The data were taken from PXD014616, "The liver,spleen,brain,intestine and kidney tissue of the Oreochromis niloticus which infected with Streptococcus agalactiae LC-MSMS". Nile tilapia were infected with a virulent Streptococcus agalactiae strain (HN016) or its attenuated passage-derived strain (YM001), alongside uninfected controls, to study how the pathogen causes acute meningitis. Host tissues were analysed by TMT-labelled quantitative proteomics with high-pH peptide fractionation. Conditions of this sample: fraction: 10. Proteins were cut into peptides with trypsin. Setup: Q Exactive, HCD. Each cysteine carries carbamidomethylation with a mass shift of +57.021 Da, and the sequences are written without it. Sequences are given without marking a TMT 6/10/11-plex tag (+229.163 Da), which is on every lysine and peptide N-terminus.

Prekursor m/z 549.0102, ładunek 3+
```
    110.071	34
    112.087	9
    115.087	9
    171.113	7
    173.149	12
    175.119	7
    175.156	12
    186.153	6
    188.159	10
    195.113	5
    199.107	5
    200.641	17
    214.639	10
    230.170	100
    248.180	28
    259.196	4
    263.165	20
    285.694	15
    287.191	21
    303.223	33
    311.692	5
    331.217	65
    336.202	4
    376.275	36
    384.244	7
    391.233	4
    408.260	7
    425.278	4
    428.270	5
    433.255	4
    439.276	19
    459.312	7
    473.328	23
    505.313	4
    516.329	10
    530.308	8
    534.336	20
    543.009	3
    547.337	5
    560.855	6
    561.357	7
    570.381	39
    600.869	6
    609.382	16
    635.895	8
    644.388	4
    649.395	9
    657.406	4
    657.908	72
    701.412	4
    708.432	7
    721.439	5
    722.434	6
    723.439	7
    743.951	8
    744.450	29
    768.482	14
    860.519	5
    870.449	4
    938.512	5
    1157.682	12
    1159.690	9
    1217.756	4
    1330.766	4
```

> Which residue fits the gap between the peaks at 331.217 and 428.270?
The spacing comes out at 97.053. That corresponds to proline (P), residue mass 97.053.

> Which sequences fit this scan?
TPPPVRPTPPK (0.99)

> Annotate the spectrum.
tag ion = 230.170 | y10++ = 657.908 | b1 = 331.217 | y3 = 570.381 | y1 = 376.275 | a1 = 303.223 | y2 = 473.328 | b6++ = 439.276 | y9++ = 609.382 | y3++ = 285.694 | y5 = 768.482 | y10-NH3++ = 649.395 | imm. R-NH3 = 112.087 | y8++ isotope = 561.357 | int. PT-CO = 171.113 | y8++ = 560.855 | y9-NH3++ = 600.869 | int. PP = 195.113 | int. PT = 199.107 | int. PPPVR = 547.337 | b5 = 721.439 | b6-NH3 = 860.519 | b2 = 428.270 | int. PPPVRP = 644.388 | y9 = 1217.756 | int. PPPV = 391.233 | precursor-H2O+++ = 543.009

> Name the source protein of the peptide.
Osteoclast-stimulating factor 1 (sh3d21, A0A669F5W7), residues 451 to 461.